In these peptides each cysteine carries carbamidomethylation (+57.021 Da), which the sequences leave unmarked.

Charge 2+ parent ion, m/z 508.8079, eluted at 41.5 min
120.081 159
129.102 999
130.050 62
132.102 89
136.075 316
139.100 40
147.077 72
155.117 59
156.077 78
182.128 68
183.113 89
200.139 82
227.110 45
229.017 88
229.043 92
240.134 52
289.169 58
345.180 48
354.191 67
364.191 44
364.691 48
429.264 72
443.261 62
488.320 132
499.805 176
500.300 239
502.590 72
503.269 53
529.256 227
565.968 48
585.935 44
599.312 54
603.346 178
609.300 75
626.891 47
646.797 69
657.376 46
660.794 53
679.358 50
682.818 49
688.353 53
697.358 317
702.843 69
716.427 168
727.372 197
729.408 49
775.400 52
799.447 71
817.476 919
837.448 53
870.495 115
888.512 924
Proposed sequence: KATLDRSLL
Assignment confidence: very strong, 99%
PTMs: none
Theoretical neutral mass: 1015.6026 Da
Error: -1.3 ppm
Explained intensity: 44%
Bonds covered: 6 of 8
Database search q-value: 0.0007
Protein match: Thiosulfate sulfurtransferase (TST, Q16762)
Position in protein: 154-162
Protein's organism: Homo sapiens
Measured neutral mass: 1015.601 Da
Order taken from the database: R6-L8
Annotation:
  132.10 y1
  182.13 b2-H2O
  183.11 b2-NH3
  200.14 b2
  443.26 b8++
  488.32 y4
  499.81 precursor-H2O++
  500.30 precursor-NH3++
  603.35 y5
  716.43 y6
  817.48 y7
  870.50 y8-H2O
  888.51 y8

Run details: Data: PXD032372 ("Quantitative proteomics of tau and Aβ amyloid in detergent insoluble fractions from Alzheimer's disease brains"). Derived from Homo sapiens. Sample details: material: frontal cortex; clinical group: Alzheimer's disease. Proteins were cut into peptides with Lys-N. Fragment spectra were generated by HCD and measured on Orbitrap Eclipse.